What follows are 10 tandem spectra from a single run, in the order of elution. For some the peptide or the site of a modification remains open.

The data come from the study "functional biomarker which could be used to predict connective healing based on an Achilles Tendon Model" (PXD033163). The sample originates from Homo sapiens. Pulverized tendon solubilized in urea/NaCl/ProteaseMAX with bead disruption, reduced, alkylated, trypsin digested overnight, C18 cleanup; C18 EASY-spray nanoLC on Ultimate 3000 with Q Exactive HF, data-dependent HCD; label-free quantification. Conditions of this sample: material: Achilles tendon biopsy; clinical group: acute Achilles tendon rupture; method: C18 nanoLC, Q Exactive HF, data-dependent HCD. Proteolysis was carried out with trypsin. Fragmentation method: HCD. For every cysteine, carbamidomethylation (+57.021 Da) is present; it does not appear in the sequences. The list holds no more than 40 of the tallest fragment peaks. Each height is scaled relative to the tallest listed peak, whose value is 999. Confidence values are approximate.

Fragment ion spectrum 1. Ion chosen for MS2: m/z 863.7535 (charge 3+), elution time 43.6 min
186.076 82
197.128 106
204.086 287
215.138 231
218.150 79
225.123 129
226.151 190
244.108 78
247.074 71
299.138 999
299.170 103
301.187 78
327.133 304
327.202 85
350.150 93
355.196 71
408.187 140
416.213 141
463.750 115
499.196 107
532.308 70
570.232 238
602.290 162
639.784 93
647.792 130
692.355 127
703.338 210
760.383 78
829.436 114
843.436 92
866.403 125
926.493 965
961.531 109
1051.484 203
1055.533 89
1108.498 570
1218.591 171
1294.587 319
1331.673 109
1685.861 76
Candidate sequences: {"ELGCGAASGTPSGILYEPPAEKEQK": "90%"}
Intensity explained: 34%; Cleavages seen: 7 of 24; Protein: CD5 antigen-like (CD5L, O43866); Precursor neutral mass: 2588.239 Da
Peaks accounted for:
215.138,a2
225.123,b2-H2O
355.196,int(PSGI)
463.750,y8++
499.196,b5-H2O
532.308,y4
570.232,b6-H2O
829.436,y7
843.436,y15++
926.493,y8
1055.533,y9
1218.591,y10
1331.673,y11
1685.861,y15

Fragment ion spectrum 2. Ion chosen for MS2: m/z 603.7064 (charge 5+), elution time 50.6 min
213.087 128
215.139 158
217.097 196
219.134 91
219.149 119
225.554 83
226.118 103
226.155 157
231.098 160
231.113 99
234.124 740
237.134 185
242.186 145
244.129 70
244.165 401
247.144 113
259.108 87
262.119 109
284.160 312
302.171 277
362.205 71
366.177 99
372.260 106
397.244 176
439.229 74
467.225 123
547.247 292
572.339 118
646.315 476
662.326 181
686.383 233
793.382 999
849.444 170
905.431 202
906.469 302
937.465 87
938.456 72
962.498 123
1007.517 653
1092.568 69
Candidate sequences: {"NFTEVHPDYGSHIQALLDKYNAEKPK": "90%"}
Intensity explained: 30%; Cleavages seen: 8 of 25; Protein: Catalase (CAT, P04040); Precursor neutral mass: 3013.496 Da
Peaks accounted for:
226.155,y2-H2O
234.124,a2
244.165,y2
262.119,b2
366.177,int(EVH)
372.260,y3
467.225,int(TEVH)
572.339,y5
686.383,y6
849.444,y7
905.431,b16++
1092.568,y9
Looks chimeric with: SITLFVQEDR [z=2] - b3 302.171, y4 547.247, y5 646.315, y6 793.382, y7 906.469, y8 1007.517

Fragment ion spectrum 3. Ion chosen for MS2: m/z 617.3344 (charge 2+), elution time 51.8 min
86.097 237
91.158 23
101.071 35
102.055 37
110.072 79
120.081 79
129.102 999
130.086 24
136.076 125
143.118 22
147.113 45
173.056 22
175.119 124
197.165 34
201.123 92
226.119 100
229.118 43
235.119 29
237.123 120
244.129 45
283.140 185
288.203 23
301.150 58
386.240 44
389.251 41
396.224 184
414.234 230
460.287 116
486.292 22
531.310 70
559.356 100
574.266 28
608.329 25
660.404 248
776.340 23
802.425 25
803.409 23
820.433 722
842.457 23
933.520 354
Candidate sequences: {"KDGLRM[Oxidation]DAAIK": "85%"}
Intensity explained: 68%; Cleavages seen: 4 of 10; Protein: Angiopoietin-1 receptor (TEK, Q02763); Precursor neutral mass: 1232.654 Da
Peaks accounted for:
86.097,immonium L/I
129.102,y1-H2O
130.086,y1-NH3
147.113,y1
173.056,int(DG)
226.119,b2-H2O
244.129,b2
283.140,b3-H2O
301.150,b3
386.240,a4
396.224,b4-H2O
414.234,b4
608.329,parent-H2O++
802.425,y7-H2O
803.409,y7-NH3
820.433,y7
933.520,y8

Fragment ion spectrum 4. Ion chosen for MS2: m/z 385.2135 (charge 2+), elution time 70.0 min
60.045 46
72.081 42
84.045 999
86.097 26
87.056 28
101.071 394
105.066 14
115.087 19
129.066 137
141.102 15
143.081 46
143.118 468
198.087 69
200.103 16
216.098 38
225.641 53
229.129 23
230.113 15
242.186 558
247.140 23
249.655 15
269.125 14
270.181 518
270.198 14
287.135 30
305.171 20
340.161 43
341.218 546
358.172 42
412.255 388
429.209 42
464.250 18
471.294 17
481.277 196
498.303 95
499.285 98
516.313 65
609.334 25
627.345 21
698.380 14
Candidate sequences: {"AGKDGPPK": "80%"}
Precursor neutral mass: 768.412 Da
Peaks accounted for:
101.071,a2
129.066,b2
341.218,y3
358.172,int(GKDG)
429.209,b5
698.380,y7

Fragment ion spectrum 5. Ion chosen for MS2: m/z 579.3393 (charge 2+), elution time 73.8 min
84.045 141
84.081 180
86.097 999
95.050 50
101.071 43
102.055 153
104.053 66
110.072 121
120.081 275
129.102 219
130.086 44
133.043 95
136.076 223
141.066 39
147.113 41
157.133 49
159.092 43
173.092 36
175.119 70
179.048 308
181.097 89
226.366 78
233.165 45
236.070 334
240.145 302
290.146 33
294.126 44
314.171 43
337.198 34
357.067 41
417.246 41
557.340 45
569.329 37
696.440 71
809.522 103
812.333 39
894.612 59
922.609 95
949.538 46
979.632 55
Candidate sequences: {"IALRLELLGC": "90%"}
Intensity explained: 51%; Cleavages seen: 4 of 9; Protein: Lactadherin (MFGE8, Q08431); Precursor neutral mass: 1156.664 Da
Peaks accounted for:
84.045,immonium E-H2O
86.097,immonium L/I
102.055,immonium E
133.043,immonium C(cam)
157.133,a2
179.048,y1
236.070,y2
696.440,b6
809.522,b7
894.612,a8
922.609,b8
979.632,b9

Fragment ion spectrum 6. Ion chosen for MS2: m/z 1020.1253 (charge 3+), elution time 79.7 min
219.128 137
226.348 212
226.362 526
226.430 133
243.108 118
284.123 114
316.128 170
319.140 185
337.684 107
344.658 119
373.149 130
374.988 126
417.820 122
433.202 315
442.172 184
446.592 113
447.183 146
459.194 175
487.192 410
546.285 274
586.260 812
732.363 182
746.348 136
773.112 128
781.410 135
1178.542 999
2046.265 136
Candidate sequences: {"[Gln->pyro-Glu]-QGFGNVATNTDGKNYCGLPGEYWLGNDK": "90%"}
Intensity explained: 64%; Cleavages seen: 8 of 27; Protein: Fibrinogen beta chain (FGB, P02675); Precursor neutral mass: 3057.354 Da
Peaks accounted for:
284.123,int(PGE)
316.128,b3
319.140,int(FGN)
373.149,b4
433.202,y4
447.183,int(PGEY)
459.194,a5
487.192,b5
546.285,y5
586.260,b6
732.363,y6
746.348,int(PGEYWL)
1178.542,y10

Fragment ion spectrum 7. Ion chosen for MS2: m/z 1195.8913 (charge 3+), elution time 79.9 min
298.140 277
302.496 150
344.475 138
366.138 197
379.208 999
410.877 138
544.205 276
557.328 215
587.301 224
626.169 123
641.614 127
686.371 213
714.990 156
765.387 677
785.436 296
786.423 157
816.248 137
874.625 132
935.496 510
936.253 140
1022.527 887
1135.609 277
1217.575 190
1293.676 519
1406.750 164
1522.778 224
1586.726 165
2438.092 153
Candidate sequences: {"EVTKEVVTSEDGSDCPEAMDLGTLSGIGTLDGFR": "90%"}
Intensity explained: 70%; Cleavages seen: 11 of 33; Protein: Fibrinogen alpha chain (FGA, P02671); Precursor neutral mass: 3584.652 Da
Peaks accounted for:
298.140,int(PEA)
379.208,y3
544.205,int(PEAMD)
587.301,b5
686.371,b6
765.387,y7
785.436,b7
935.496,y9
1022.527,y10
1135.609,y11
1217.575,b11
1293.676,y13
1406.750,y14

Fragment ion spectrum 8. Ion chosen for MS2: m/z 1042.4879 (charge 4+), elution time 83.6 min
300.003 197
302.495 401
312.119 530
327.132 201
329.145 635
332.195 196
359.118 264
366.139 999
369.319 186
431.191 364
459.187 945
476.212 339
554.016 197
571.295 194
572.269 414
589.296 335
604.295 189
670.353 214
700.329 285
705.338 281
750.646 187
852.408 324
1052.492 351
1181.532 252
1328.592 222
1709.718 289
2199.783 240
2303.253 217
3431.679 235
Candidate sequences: {"QEAFLENEDLGNSLGSAEALLQKHEDFEEAFTAQEEK": "90%"}
Intensity explained: 62%; Cleavages seen: 10 of 36; Protein: Spectrin alpha chain, erythrocytic 1 (SPTA1, P02549); Precursor neutral mass: 4165.922 Da
Peaks accounted for:
312.119,b3-NH3
329.145,b3
332.195,int(AFL)
359.118,int(NED)
459.187,b4-NH3
476.212,b4
571.295,b5-H2O
572.269,b5-NH3
589.296,b5
604.295,y5
700.329,b6-H2O
705.338,y6
852.408,y7
1052.492,y9
1181.532,y10
1328.592,y11
1709.718,y14

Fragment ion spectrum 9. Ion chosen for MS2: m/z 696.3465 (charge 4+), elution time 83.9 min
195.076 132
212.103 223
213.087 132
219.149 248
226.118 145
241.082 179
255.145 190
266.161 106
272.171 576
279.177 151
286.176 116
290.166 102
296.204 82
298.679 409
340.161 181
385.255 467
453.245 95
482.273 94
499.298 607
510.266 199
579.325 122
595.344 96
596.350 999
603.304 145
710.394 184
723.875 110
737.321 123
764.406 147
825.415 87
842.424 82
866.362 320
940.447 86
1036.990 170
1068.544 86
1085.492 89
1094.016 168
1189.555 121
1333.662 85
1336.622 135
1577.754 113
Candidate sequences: {"[Acetyl]-MLVLPSPCPQPLAFSSVETMEGPPR": "90%"}
Intensity explained: 37%; Cleavages seen: 5 of 24; Protein: Zinc finger protein 581 (ZNF581, Q9P0T4); Precursor neutral mass: 2781.357 Da
Peaks accounted for:
255.145,y2-NH3
272.171,y2
499.298,b4
596.350,b5
1085.492,y10-NH3
1094.016,y20++
1189.555,y11
1336.622,y12

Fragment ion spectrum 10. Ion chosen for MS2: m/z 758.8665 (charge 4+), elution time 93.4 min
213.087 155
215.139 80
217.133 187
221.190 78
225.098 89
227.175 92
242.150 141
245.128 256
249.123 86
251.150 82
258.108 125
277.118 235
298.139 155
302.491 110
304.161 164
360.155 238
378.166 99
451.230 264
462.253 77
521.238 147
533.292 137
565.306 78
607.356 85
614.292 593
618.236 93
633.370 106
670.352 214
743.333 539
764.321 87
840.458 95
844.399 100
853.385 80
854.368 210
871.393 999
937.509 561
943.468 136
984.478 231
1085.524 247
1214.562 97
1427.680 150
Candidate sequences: {"YDKNQDVHSINLPFFETLQEYFER": "90%"}
Intensity explained: 69%; Cleavages seen: 11 of 23; Protein: Apolipoprotein B-100 (APOB, P04114); Precursor neutral mass: 3031.437 Da
Peaks accounted for:
215.139,int(TL)
217.133,int(PF-CO)
225.098,int(HS)
242.150,int(LQ)
245.128,int(PF)
249.123,int(FE-CO)
258.108,int(QE)
277.118,int(FE)
304.161,y2
360.155,int(FET-H2O)
378.166,int(FET)
451.230,y3
521.238,b4
614.292,y4
743.333,y5
764.321,b6
853.385,y6-H2O
854.368,y6-NH3
871.393,y6
984.478,y7
1085.524,y8
1214.562,y9
1427.680,b12